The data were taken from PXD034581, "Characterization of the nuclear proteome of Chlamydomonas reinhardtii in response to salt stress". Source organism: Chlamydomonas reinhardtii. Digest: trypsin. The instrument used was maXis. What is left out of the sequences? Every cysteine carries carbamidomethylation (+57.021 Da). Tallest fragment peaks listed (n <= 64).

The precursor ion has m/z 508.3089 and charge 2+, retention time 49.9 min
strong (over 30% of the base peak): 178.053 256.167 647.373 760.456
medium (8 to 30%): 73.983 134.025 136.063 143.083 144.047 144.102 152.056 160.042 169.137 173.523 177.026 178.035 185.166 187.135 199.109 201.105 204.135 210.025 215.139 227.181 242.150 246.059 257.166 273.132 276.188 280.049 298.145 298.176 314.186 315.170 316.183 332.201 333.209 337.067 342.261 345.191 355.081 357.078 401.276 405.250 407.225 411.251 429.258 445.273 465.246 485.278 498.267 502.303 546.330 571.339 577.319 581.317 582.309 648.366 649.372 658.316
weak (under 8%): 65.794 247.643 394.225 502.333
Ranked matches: {"AALITTLQGK": "secure"}
Mods: none
Formula: C45H82N12O14
Monoisotopic mass: 1014.6073 Da
Mass error: -4.0 ppm
Explained intensity: 29%
Backbone bonds with an ion: 6 of 9
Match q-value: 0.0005
From protein: Uncharacterized protein (CHLRE_11g467620v5, A0A2K3D7G4)
Protein positions: 177-186
Taxon: Chlamydomonas reinhardtii
Measured neutral mass: 1014.603 Da
Ions assigned: y6 647.37; y7 760.46; b3 256.17; y4 445.27; b2 143.08; y5 546.33; y3-NH3 315.17; y2 204.14; b6 571.34; y3-H2O 314.19